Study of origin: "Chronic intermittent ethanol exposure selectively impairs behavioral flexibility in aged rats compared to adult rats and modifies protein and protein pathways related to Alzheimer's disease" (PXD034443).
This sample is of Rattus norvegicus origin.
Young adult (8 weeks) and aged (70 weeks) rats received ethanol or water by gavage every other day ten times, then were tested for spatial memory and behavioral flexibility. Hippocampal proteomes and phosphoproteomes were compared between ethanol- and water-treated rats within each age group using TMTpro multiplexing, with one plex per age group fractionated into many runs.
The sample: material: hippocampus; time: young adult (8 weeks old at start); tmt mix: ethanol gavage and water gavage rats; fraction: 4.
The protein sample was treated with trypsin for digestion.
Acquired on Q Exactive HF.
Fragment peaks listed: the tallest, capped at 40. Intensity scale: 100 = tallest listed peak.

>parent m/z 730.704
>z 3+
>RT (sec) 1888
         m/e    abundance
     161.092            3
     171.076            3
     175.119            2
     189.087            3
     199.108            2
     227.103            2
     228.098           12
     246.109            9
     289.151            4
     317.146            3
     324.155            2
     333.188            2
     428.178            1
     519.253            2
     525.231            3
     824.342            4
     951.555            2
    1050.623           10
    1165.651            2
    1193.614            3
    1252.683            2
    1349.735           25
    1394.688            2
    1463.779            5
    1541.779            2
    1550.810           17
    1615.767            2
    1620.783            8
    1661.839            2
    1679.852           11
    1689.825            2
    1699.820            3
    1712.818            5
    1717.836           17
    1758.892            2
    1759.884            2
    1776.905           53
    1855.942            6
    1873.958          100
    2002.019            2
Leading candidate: TSGAPPESNPSDVK[TMTpro]GEGTR
Confidence in the match: confident
Formula: C84[13C]7H149N25[15N]2O35; Explained intensity: 87%; Backbone bonds with an ion: 15 of 18; Source protein: Neurofascin (Nfasc, P97685); Observed mass: 2189.090 Da
Identified fragments: 161.092 is a2; 171.076 is b2-H2O; 175.119 is y1; 189.087 is b2; 199.108 is internal-PE-CO; 227.103 is internal-PE; 228.098 is b3-H2O; 246.109 is b3; 289.151 is a4; 317.146 is b4; 324.155 is internal-PPE; 333.188 is y3; 428.178 is internal-PESN; 519.253 is y5; 525.231 is internal-PPESN; 824.342 is b9-NH3; 951.555 is y6; 1050.623 is y7; 1165.651 is y8; 1252.683 is y9; 1349.735 is y10; 1463.779 is y11; 1550.810 is y12; 1661.839 is y13-H2O; 1679.852 is y13; 1758.892 is y14-H2O; 1759.884 is y14-NH3; 1776.905 is y14; 1855.942 is y15-H2O; 1873.958 is y15; 2002.019 is y17